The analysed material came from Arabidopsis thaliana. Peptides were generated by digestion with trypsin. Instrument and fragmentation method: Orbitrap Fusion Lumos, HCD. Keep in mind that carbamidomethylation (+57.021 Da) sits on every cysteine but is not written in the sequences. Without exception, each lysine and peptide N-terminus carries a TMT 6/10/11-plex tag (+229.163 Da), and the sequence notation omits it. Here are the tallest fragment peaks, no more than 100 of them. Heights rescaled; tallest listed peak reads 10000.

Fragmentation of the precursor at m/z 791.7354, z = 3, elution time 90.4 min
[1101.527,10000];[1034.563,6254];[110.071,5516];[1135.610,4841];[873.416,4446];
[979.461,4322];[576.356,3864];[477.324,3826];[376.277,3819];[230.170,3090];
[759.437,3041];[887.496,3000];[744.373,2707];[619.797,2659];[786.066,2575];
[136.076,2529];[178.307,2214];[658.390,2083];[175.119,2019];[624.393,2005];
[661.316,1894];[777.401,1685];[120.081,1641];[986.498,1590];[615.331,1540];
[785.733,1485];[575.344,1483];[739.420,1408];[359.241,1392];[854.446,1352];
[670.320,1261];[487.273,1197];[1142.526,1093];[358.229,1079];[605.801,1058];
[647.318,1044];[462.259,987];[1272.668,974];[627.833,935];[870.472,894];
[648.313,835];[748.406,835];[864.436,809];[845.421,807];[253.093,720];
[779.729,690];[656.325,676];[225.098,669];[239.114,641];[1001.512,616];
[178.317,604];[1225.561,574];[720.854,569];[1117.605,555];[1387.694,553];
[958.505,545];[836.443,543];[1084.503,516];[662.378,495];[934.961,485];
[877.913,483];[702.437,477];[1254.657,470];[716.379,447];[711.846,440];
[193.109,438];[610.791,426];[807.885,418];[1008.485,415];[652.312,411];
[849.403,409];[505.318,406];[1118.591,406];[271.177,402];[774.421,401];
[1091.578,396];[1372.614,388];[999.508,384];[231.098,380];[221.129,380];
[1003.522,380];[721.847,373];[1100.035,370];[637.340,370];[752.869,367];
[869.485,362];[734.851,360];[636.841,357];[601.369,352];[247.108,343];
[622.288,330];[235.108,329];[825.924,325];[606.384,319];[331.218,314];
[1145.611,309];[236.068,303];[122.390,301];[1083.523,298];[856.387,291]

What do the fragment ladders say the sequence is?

In neutral form, the 3+ precursor at m/z 791.7354 has a mass of 2372.184 Da.

For the y series, read from the C-terminus and start from water plus a proton (19.018):
y1 175.119: +156.101 = R
y3 359.241: +184.122 = possibly A + L/I (order not shown)
y5 601.369: +242.128 = possibly E + L/I (order not shown)
y6 658.390: +57.021 = G
y7 759.437: +101.047 = T
y8 887.496: +128.059 = Q
y9 1034.563: +147.067 = F
y10 1135.610: +101.047 = T
y11 1272.668: +137.058 = H
y12 1387.694: +115.026 = D
What is left from the last y ion to MH+: 985.50 = an unread stretch

Start at 1.007 (a proton) and follow the b series from the N-terminus:
b1 358.229: +357.222 = Q with the terminal +229.16
b2 487.273: +129.044 = E
b3 615.331: +128.058 = Q
b4 744.373: +129.042 = E
b5 873.416: +129.043 = E
b6 986.498: +113.082 = L/I
b7 1101.527: +115.029 = D

Reading, N- to C-terminus: QEQEELDHTFQTG<gap 242.128><gap 184.122>R (unresolved stretches are given as masses). L is written for L/I.

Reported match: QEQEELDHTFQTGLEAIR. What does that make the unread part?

LE accounts for the 242.128 gap (calc. 242.127).
AI accounts for the 184.122 gap (calc. 184.121).
Total: 2372.181 Da calculated, 2372.184 Da from the precursor.

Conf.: 99%
Fragment matches: 1101.527 [b7]; 1034.563 [y9]; 110.071 [immonium H]; 1135.610 [y10]; 873.416 [b5]; 230.170 [tag ion]; 759.437 [y7]; 887.496 [y8]; 744.373 [b4]; 619.797 [b8^2]; 786.066 [parent-17^3]; 658.390 [y6]; 175.119 [y1]; 661.316 [b9-18^2]; 120.081 [immonium F]; 986.498 [b6]; 615.331 [b3]; 785.733 [parent-18^3]; 359.241 [y3]; 670.320 [b9^2]; 487.273 [b2]; 358.229 [b1]; 1272.668 [y11]; 627.833 [y11-18^2]; 870.472 [y8-17]; 845.421 [a5]; 253.093 [DH internal]; 225.098 [DH-28 internal]; 239.114 [HT internal]; 1117.605 [y10-18]; 1387.694 [y12]; 958.505 [a6]; 1084.503 [b7-17]; 877.913 [b13-18^2]; 1254.657 [y11-18]; 716.379 [a4]; 610.791 [b8-18^2]; 807.885 [b11^2]; 1008.485 [y17^2]; 849.403 [b12-18^2]; 1118.591 [y10-17]; 271.177 [y2-17]; 1100.035 [b17^2]; 637.340 [y11^2 M+1]; 869.485 [y8-18]; 734.851 [b10-18^2]; 636.841 [y11^2]; 601.369 [y5]; 1083.523 [b7-18]; 856.387 [b5-17]